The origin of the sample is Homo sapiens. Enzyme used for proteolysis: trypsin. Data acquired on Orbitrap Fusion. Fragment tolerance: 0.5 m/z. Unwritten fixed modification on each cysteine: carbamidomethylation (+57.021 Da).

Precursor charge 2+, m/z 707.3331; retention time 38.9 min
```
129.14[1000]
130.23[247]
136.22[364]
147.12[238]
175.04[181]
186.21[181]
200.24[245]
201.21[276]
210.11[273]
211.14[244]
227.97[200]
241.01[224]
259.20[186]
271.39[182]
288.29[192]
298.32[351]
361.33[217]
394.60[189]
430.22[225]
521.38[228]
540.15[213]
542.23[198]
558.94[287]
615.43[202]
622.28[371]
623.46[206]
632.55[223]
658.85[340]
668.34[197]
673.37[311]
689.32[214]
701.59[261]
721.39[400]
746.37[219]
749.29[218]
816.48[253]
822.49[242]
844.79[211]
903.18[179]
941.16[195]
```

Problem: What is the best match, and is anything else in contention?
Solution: EGEEFTVTCTIK
Assignment confidence: 0.98
Close rivals: none

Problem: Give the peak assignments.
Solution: y1-H2O = 129.14 | y1 = 147.12 | y3 or y6^2 = 361.33 | y4 = 521.38 | y5 = 622.28 | y6 = 721.39 | y7 = 822.49